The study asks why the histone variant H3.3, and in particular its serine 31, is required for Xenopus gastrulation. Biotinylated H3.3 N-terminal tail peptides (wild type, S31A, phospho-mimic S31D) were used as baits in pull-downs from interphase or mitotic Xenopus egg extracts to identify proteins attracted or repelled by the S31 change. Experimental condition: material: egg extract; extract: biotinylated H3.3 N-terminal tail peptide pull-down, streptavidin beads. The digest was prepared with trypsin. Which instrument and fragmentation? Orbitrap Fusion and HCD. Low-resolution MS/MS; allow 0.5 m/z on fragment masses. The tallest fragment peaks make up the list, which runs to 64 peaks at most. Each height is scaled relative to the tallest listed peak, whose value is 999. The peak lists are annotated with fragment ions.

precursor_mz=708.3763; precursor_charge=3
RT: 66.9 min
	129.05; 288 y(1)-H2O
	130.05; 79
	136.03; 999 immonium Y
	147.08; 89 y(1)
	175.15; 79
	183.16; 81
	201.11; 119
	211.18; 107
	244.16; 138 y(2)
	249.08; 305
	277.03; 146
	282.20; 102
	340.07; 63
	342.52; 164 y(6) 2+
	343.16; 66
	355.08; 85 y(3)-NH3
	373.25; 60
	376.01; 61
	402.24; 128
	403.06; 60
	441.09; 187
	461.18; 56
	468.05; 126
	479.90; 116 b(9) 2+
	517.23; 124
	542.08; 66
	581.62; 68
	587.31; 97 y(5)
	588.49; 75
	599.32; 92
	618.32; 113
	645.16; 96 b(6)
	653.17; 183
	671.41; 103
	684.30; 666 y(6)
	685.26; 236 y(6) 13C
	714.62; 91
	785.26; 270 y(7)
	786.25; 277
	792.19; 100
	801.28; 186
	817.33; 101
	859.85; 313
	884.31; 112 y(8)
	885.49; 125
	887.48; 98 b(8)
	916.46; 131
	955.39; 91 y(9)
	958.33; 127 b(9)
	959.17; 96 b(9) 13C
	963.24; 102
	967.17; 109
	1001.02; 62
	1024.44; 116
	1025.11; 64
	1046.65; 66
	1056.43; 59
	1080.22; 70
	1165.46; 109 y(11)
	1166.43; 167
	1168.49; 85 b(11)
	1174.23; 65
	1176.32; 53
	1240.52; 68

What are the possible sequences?
AAYPELQNAPLAVTPSQQPK
Confidence: 99%
Alternative assignments: none in contention

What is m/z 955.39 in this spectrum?
Assignment for m/z 955.39: y(9), i.e. the last 9 residues (AVTPSQQPK), charge 1+.